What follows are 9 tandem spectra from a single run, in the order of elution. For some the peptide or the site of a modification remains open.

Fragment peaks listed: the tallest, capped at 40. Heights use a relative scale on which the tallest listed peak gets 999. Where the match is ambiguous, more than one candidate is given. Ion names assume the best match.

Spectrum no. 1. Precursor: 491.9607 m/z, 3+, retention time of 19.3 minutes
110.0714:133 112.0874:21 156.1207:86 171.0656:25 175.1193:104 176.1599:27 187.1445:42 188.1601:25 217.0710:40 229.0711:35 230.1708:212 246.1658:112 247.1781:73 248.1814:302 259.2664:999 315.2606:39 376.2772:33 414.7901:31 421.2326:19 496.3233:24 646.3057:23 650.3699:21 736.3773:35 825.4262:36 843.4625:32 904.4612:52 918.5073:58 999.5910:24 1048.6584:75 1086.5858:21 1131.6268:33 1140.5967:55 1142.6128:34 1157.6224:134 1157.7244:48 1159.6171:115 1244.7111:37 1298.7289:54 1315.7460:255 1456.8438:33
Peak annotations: 175.1193 (y_1 +R), 646.3057 (y_5), 1131.6268 (y_7 +K[+229.1629]Q), 414.7901 (b_3^2 +[+229.1629]-LK[+229.1629]Q), 496.3233 (b_4^2 +Y), 1048.6584 (b_5 +G), 315.2606 (a_1), 110.0714 (Imm-H), 112.0874 (Imm-R-17), 230.1708 (intact tag)
Best match: [+229.1629]-LK[+229.1629]QYGHNR (confidence 0.90)
Mods: a TMT 6/10/11-plex tag on the N-terminus and a TMT 6/10/11-plex tag on K2 | Error: -1.0 ppm | Share of listed intensity explained: 20% | Neutral mass: 1472.860 Da

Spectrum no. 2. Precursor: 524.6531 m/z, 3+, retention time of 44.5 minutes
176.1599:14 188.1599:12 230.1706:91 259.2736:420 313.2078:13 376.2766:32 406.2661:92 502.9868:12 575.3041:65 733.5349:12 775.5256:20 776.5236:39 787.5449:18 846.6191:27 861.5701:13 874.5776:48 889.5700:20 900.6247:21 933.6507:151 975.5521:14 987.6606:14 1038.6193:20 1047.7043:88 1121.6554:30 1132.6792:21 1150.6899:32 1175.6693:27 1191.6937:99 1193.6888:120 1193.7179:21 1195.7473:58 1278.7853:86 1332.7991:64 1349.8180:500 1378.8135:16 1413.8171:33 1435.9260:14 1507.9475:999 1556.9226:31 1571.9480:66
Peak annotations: 376.2766 (y_1 +K[+229.1629]), 733.5349 (y_2 +K[+229.1629]), 846.6191 (y_3 +L), 933.6507 (y_4 +S), 1195.7473 (y_6 +FD), 575.3041 (b_3-64), 1132.6792 (b_6-64), 1571.9480 (p), 230.1706 (intact tag)
Best match: [+229.1629]-M[+15.9949]FDSLK[+229.1629]K[+229.1629] (confidence 0.90)
Mods: a TMT 6/10/11-plex tag on the N-terminus, oxidation on M1, a TMT 6/10/11-plex tag on K6 and a TMT 6/10/11-plex tag on K7 | Error: +0.8 ppm | Share of listed intensity explained: 15% | Neutral mass: 1570.937 Da

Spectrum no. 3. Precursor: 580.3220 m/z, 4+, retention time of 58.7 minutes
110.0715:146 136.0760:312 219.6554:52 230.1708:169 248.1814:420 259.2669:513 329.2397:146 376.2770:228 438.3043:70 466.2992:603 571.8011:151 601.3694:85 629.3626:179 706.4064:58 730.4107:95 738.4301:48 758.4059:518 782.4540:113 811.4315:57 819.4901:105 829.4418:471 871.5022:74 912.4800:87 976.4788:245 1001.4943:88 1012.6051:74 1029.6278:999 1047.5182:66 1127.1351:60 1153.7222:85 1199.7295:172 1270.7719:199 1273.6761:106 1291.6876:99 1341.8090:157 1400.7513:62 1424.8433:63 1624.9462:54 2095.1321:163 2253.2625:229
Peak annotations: 376.2770 (y_1 +K[+229.1629]), 1291.6876 (b_10), 1273.6761 (b_10-18), 110.0715 (Imm-H), 230.1708 (intact tag)
Best match: [+229.1629]-RIAADDVFSSHMAVAAAK[+229.1629] (confidence 0.60)
Neutral mass: 2317.259 Da

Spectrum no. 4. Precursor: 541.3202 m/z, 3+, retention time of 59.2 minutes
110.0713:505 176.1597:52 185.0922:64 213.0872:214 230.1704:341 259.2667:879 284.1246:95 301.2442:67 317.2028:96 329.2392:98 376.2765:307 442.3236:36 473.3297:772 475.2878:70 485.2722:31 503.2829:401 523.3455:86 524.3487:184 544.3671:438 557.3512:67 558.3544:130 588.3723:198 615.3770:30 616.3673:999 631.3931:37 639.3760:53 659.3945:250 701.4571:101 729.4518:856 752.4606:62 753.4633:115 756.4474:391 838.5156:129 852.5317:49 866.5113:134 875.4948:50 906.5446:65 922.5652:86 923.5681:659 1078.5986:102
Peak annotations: 376.2765 (y_1 +K[+229.1629]), 473.3297 (y_2 +P), 544.3671 (y_3 +A), 659.3945 (y_4 +D), 756.4474 (y_5 +P), 317.2028 (b_1 +[+229.1629]-S), 503.2829 (b_2 +W), 616.3673 (b_3 +L), 729.4518 (b_4 +L), 866.5113 (b_5 +H), 1078.5986 (b_7 +PD), 875.4948 (y_6-18), 485.2722 (b_2-18), 475.2878 (a_2), 588.3723 (a_3), 701.4571 (a_4), 838.5156 (a_5), 185.0922 (internal-PD-28), 213.0872 (internal-PD), 284.1246 (internal-PDA), 110.0713 (Imm-H), 230.1704 (intact tag)
Best match: [+229.1629]-SWLLHPDAPK[+229.1629] (confidence 0.99)
Mods: a TMT 6/10/11-plex tag on the N-terminus and a TMT 6/10/11-plex tag on K10 | Error: -0.4 ppm | Share of listed intensity explained: 70% | Neutral mass: 1620.939 Da

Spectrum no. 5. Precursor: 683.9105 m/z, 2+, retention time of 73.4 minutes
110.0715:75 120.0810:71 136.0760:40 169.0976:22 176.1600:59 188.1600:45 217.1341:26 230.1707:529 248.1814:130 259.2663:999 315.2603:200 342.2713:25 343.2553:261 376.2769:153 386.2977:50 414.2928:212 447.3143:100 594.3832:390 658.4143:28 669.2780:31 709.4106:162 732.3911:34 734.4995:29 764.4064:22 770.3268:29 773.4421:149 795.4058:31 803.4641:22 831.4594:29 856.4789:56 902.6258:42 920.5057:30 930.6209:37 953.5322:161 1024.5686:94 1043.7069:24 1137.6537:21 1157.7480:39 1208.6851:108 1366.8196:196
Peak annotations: 376.2769 (y_1 +K[+229.1629]), 447.3143 (y_2 +A), 594.3832 (y_3 +F), 709.4106 (y_4 +D), 856.4789 (y_5 +F), 953.5322 (y_6 +P), 1024.5686 (y_7 +A), 343.2553 (b_1 +[+229.1629]-I), 414.2928 (b_2 +A), 658.4143 (b_4 +PF), 773.4421 (b_5 +D), 920.5057 (b_6 +F), 315.2603 (a_1), 386.2977 (a_2), 1366.8196 (p), 169.0976 (internal-AP), 120.0810 (Imm-F), 230.1707 (intact tag)
Best match: [+229.1629]-IAPFDFAK[+229.1629] (confidence 0.99)
Mods: a TMT 6/10/11-plex tag on the N-terminus and a TMT 6/10/11-plex tag on K8 | Error: +0.2 ppm | Share of listed intensity explained: 60% | Neutral mass: 1365.806 Da

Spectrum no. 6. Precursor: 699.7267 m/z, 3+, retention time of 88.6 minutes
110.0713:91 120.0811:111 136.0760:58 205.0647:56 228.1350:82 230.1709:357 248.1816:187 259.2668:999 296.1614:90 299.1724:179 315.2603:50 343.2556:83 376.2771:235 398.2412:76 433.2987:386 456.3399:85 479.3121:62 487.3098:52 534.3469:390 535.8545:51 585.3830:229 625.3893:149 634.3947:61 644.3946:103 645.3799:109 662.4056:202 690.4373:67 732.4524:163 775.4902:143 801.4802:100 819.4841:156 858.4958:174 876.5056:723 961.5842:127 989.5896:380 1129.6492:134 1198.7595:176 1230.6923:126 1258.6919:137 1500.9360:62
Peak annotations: 376.2771 (y_1 +K[+229.1629]), 433.2987 (y_2 +G), 534.3469 (y_3 +T), 662.4056 (y_4 +Q), 775.4902 (y_5 +L), 343.2556 (b_1 +[+229.1629]-L), 456.3399 (b_2 +L), 585.3830 (b_3 +E), 732.4524 (b_4 +F), 819.4841 (b_5 +S), 876.5056 (b_6 +G), 989.5896 (b_7 +L), 644.3946 (y_4-18), 645.3799 (y_4-17), 801.4802 (b_5-18), 858.4958 (b_6-18), 1129.6492 (b_9-64), 1258.6919 (b_10-64), 315.2603 (a_1), 205.0647 (internal-M[+15.9949]G), 120.0811 (Imm-F), 230.1709 (intact tag)
Best match: [+229.1629]-LLEFSGLM[+15.9949]GELQTGK[+229.1629] (confidence 0.99)
Mods: a TMT 6/10/11-plex tag on the N-terminus, oxidation on M8 and a TMT 6/10/11-plex tag on K15 | Error: -0.5 ppm | Share of listed intensity explained: 63% | Neutral mass: 2096.158 Da

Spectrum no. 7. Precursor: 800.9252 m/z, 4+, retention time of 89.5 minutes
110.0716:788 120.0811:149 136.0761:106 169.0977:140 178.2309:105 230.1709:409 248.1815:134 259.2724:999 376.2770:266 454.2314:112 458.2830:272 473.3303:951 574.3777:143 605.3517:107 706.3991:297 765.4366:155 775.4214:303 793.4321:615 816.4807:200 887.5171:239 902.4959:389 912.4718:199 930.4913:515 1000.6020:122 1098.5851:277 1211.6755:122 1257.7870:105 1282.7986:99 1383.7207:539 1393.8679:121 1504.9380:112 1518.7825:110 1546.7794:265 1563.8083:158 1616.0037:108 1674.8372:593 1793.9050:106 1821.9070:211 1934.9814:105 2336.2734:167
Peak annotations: 376.2770 (y_1 +K[+229.1629]), 473.3303 (y_2 +P), 574.3777 (y_3 +T), 816.4807 (y_6 +GNA), 887.5171 (y_7 +A), 1000.6020 (y_8 +I), 458.2830 (b_2 +[+229.1629]-LD), 605.3517 (b_3 +F), 706.3991 (b_4 +T), 793.4321 (b_5 +S), 930.4913 (b_6 +H), 1098.5851 (b_8 +PA), 1211.6755 (b_9 +L), 1383.7207 (b_11 +GD), 1546.7794 (b_12 +Y), 1674.8372 (b_13 +Q), 1821.9070 (b_14 +F), 1934.9814 (b_15 +L), 775.4214 (b_5-18), 765.4366 (a_5), 902.4959 (a_6), 1518.7825 (a_12), 1793.9050 (a_14), 169.0977 (internal-PA), 454.2314 (internal-PALGD), 110.0716 (Imm-H), 120.0811 (Imm-F), 136.0761 (Imm-Y), 230.1709 (intact tag)
Best match: [+229.1629]-LDFTSHPALGDYQFLHEIAGNATPK[+229.1629] (confidence 0.99)
Mods: a TMT 6/10/11-plex tag on the N-terminus and a TMT 6/10/11-plex tag on K25 | Error: +0.3 ppm | Share of listed intensity explained: 79% | Neutral mass: 3199.672 Da

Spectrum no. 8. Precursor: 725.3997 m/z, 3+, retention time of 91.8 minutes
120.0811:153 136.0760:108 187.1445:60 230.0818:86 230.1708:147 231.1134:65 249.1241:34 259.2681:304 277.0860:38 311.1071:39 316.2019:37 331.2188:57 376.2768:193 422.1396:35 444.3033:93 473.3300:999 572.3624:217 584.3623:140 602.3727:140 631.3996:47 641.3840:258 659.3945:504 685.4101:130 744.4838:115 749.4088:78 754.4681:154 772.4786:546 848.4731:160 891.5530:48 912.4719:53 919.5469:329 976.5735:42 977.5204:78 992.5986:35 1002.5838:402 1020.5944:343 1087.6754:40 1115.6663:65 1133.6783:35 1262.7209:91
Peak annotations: 376.2768 (y_1 +K[+229.1629]), 473.3300 (y_2 +P), 602.3727 (y_3 +E), 749.4088 (y_4 +M[+15.9949]), 912.4719 (y_5 +Y), 331.2188 (b_1 +[+229.1629]-T), 444.3033 (b_2 +L), 572.3624 (b_3 +Q), 659.3945 (b_4 +S), 772.4786 (b_5 +L), 919.5469 (b_6 +F), 1020.5944 (b_7 +T), 1133.6783 (b_8 +I), 1262.7209 (b_9 +E), 584.3623 (y_3-18), 685.4101 (y_4-64), 848.4731 (y_5-64), 977.5204 (y_6-64), 641.3840 (b_4-18), 754.4681 (b_5-18), 1002.5838 (b_7-18), 1115.6663 (b_8-18), 631.3996 (a_4), 744.4838 (a_5), 891.5530 (a_6), 992.5986 (a_7), 231.1134 (internal-FT-18), 249.1241 (internal-FT), 277.0860 (internal-M[+15.9949]E), 311.1071 (internal-YM[+15.9949]), 120.0811 (Imm-F), 136.0760 (Imm-Y), 230.1708 (intact tag)
Best match: [+229.1629]-TLQSLFTIEYM[+15.9949]EPK[+229.1629] (confidence 0.99)
Mods: a TMT 6/10/11-plex tag on the N-terminus, oxidation on M11 and a TMT 6/10/11-plex tag on K14 | Error: +1.2 ppm | Share of listed intensity explained: 91% | Neutral mass: 2173.177 Da

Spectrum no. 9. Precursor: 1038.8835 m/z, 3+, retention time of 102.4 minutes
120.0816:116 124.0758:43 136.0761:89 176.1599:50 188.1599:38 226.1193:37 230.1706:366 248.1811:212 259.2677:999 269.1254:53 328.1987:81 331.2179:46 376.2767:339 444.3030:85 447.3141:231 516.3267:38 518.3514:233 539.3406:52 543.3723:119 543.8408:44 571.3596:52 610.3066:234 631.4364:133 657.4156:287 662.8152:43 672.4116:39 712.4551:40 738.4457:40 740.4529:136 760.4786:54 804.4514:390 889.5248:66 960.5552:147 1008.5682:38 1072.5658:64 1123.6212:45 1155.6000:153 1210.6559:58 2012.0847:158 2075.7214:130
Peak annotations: 376.2767 (y_1 +K[+229.1629]), 447.3141 (y_2 +A), 518.3514 (y_3 +A), 631.4364 (y_4 +L), 760.4786 (y_5 +E), 889.5248 (y_6 +E), 960.5552 (y_7 +A), 1123.6212 (y_8 +Y), 1210.6559 (y_9 +S), 331.2179 (b_1 +[+229.1629]-T), 444.3030 (b_2 +L), 543.3723 (b_3 +V), 657.4156 (b_4 +N), 804.4514 (b_5 +M[+15.9949]), 1072.5658 (b_8 +PGN), 740.4529 (b_5-64), 1008.5682 (b_8-64), 1155.6000 (b_9-64), 269.1254 (internal-PGN), 136.0761 (Imm-Y), 230.1706 (intact tag)
Best match: [+229.1629]-TLVNM[+15.9949]PGNM[+15.9949]LTATDLASYAEELAAK[+229.1629] (confidence 0.90)
Mods: a TMT 6/10/11-plex tag on the N-terminus, oxidation on M5, oxidation on M9 and a TMT 6/10/11-plex tag on K25 | Error: +8.2 ppm | Share of listed intensity explained: 56% | Neutral mass: 3113.629 Da

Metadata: Sample source (organism): Bacillus subtilis PY79. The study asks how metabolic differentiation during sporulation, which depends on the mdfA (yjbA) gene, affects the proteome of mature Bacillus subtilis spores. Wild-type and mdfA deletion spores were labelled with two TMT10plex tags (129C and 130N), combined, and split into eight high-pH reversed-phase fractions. Recorded for this sample: strain: PY79; material: mature spores; extract: high pH reversed-phase peptide fraction; fraction: 6. Digestion enzyme: trypsin. The instrument was Orbitrap Fusion.